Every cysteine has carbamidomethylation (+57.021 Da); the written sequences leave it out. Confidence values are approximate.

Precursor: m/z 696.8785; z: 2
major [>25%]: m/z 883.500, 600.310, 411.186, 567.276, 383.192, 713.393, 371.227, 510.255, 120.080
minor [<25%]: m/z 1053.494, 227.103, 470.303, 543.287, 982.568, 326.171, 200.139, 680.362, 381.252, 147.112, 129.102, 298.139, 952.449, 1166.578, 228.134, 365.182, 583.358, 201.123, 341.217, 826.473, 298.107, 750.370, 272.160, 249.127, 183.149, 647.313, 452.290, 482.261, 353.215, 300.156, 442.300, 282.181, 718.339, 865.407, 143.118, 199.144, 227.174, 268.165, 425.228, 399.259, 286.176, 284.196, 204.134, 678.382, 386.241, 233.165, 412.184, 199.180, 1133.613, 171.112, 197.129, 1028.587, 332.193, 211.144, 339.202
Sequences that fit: {"[-17.0265]-QGEIVGLLGPNGAGK": "99%"}
Mods: cyclisation to pyroglutamate on the N-terminus | Chemical formula: C61H101N17O20 | Monoisotopic mass: 1391.7409 Da | Precursor error: +1.1 ppm | Matched intensity: 56% | Bonds covered: 9 of 14 | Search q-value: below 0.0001 | Observed mass: 1391.742 Da | Stretches of unproven order: Q1-I4, P10-N11, G12-A13
Assigned peaks:
- 129.10: y1-H2O
- 143.12: int GL-CO
- 147.11: y1
- 171.11: int GL
- 199.18: int LL-CO
- 204.13: y2
- 227.17: int LL
- 268.17: int LGP
- 284.20: int GLL
- 300.16: int GEI
- 332.19: y4
- 381.25: int LLGP
- 383.19: a4
- 411.19: b4
- 482.26: a5
- 510.26: b5
- 543.29: y6
- 567.28: b6
- 600.31: y7
- 680.36: b7
- 713.39: y8
- 826.47: y9
- 883.50: y10
- 982.57: y11
Further peaks fit a co-eluting peptide: NLLTSFAGESQAR, 2+, precursor 697.36. Ions: b2 228.13, b3 341.22, y6 647.31, y9 952.45, y10 1053.49, y11 1166.58

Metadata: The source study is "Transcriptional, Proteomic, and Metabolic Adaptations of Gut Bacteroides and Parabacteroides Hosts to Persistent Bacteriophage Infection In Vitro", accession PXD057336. Protein cleavage by trypsin. Spectra were acquired by HCD fragmentation; the instrument was Orbitrap Exploris 480.